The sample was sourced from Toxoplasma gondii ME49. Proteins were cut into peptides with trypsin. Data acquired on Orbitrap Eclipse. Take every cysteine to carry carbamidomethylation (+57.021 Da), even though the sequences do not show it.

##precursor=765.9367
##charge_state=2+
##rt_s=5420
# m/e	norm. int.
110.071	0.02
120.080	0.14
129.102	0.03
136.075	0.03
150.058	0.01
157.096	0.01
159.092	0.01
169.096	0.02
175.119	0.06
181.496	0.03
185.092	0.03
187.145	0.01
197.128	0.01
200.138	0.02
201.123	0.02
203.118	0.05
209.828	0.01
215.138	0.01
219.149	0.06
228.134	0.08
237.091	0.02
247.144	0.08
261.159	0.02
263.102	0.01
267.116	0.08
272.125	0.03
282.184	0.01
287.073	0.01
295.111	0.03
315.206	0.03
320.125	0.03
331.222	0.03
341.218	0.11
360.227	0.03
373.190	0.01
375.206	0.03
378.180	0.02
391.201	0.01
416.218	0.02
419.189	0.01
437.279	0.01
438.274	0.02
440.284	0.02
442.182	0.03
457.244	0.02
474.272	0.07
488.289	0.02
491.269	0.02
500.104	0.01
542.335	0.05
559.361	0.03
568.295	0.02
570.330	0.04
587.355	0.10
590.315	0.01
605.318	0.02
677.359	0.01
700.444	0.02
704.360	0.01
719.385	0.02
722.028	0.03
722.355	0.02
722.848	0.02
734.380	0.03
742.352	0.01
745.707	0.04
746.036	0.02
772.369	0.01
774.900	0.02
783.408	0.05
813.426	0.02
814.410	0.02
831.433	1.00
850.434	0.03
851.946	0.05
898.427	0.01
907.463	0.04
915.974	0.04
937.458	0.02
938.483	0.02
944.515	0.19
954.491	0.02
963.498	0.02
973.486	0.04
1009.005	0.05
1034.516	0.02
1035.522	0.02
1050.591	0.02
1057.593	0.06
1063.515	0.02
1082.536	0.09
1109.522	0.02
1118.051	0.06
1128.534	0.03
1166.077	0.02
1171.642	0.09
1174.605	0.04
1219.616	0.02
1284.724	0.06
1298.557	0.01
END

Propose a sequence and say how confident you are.
FVLNLIPGSVSATGR (secure)

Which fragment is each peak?
120.080 = immonium F | 175.119 = y1 | 200.138 = LN-28 internal | 219.149 = a2 | 228.134 = LN internal | 247.144 = b2 | 341.218 = LNL internal | 360.227 = b3 | 416.218 = y9^2 | 438.274 = NLIP internal | 440.284 = VLNL internal | 457.244 = b4-17 | 474.272 = b4 | 559.361 = a5 | 570.330 = b5-17 | 587.355 = b5 | 677.359 = y7 | 700.444 = b6 | 734.380 = y8 | 813.426 = y9-18 | 814.410 = y9-17 | 831.433 = y9 | 944.515 = y10 | 1057.593 = y11 | 1171.642 = y12 | 1284.724 = y13

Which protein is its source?
MCM2/3/5 family protein (TGME49_216730, S8GB78), residues 498 to 512.